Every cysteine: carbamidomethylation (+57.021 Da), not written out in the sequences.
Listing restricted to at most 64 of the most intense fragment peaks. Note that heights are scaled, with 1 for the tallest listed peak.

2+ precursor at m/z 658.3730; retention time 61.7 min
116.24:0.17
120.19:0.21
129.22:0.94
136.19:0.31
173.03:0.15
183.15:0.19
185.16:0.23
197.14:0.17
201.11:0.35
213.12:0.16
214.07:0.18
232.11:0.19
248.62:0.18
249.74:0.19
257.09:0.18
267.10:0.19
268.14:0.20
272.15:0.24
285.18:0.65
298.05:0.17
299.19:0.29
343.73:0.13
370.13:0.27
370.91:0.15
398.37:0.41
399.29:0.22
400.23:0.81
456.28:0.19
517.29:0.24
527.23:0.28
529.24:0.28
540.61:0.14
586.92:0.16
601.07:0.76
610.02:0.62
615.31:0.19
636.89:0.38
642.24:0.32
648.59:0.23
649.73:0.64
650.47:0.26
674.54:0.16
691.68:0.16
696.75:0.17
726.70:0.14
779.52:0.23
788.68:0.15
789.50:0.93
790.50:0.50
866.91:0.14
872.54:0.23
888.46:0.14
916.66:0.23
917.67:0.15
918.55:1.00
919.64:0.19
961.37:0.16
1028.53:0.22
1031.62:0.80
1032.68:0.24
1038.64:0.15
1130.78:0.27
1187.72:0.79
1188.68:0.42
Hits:
1) KGVLEFLEQRP, 99%
Modified residues: none; Chemical formula: C60H98N16O17; Intensity explained: 56%; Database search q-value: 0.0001; Stretches of unproven order: none
Identified fragments: 116.24: y1; 120.19: Imm-F; 257.09: a3; 267.10: b3-H2O; 268.14: b3-NH3; 272.15: y2; 285.18: b3; 398.37: b4; 400.23: y3; 527.23: b5; 529.24: y4; 601.07: b10++; 642.24: y5; 649.73: precursor-H2O++; 674.54: b6; 789.50: y6; 790.50: y6 isotope; 916.66: b8; 917.67: b8 isotope; 918.55: y7; 919.64: y7 isotope; 1031.62: y8; 1032.68: y8 isotope; 1130.78: y9; 1187.72: y10; 1188.68: y10 isotope

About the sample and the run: This one is from Methylorubrum extorquens PA1. Experimental condition: strain: PA1; material: bacterial cells. The protein sample was treated with trypsin for digestion. How were the spectra acquired? On Orbitrap Fusion, using HCD. Expect fragment mass errors of up to 0.5 m/z.